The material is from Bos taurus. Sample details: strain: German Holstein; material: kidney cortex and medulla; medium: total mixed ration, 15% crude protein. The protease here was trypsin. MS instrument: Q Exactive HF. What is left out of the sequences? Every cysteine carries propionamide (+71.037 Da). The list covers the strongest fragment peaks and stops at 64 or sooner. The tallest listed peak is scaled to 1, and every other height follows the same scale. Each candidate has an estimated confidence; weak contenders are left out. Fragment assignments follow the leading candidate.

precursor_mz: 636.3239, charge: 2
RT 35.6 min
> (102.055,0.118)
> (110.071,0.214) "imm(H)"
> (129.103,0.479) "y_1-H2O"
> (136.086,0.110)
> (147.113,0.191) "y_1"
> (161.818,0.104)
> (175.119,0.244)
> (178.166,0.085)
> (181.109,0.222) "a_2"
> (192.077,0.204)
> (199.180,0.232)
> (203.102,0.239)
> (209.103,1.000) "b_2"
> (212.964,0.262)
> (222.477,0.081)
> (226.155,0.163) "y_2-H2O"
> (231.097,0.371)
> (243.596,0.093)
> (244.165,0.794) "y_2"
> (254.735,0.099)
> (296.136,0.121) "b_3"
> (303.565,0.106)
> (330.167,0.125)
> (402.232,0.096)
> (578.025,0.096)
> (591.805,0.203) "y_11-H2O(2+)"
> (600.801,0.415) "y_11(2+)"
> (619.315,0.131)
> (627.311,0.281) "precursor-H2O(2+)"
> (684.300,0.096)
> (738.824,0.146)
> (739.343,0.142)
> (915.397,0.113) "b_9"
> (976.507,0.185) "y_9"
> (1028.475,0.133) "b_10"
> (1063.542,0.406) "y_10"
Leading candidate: AHSSM(+31.99)VGVNLPK - strong
Mods: dioxidation on M5
Theoretical neutral mass: 1270.6340 Da
Mass error: -0.6 ppm
Intensity explained: 61%
Bonds covered: 6 of 11
From protein: Phosphoglycerate kinase 1 (PGK1, Q3T0P6)
Residues: 172-183
Taxon: Bos taurus
Measured neutral mass: 1270.633 Da
Residues whose order the peaks leave open: S4-N9